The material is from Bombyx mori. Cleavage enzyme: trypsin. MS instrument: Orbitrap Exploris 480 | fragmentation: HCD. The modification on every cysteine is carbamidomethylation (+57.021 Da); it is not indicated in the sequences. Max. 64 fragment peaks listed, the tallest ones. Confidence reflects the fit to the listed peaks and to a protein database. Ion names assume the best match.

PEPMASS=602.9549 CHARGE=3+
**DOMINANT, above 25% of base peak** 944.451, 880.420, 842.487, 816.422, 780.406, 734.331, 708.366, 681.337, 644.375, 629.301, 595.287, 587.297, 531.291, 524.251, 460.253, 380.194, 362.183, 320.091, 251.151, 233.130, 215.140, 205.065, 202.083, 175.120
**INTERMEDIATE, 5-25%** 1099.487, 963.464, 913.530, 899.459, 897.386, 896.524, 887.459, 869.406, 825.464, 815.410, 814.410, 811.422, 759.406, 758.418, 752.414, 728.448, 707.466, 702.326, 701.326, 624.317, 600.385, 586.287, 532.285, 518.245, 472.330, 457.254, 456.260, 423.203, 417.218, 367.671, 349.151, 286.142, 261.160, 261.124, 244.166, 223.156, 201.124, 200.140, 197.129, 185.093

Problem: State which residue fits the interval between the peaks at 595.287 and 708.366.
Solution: The gap comes to 113.079. The residue that fits is leucine or isoleucine (L/I), residue mass 113.084.

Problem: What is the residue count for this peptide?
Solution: 16 residues long.

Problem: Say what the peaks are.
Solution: {"175.120": "y1 +R", "423.203": "y3 +TM[Oxidation]", "524.251": "y4 +T", "595.287": "y5 +A", "708.366": "y6 +L", "880.420": "y8 +GD", "251.151": "b2 +HL", "380.194": "b3 +E", "624.317": "b5 +PF", "681.337": "b6 +G", "780.406": "b7 +V", "1099.487": "b10 +M[Oxidation]GD", "460.253": "y4-CH4SO", "531.291": "y5-CH4SO", "644.375": "y6-CH4SO", "759.406": "y7-CH4SO", "816.422": "y8-CH4SO", "963.464": "y9-CH4SO", "362.183": "b3-H2O", "223.156": "a2", "752.414": "a7", "286.142": "int(GDL)", "320.091": "int(M[Oxidation]GD)"}

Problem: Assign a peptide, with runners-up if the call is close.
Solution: HLEPFGVM[Oxidation]GDLATTM[Oxidation]R (very high, 99%)

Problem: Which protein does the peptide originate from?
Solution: tyrosinase (A0A8R2R5Q3), residues 383 to 398.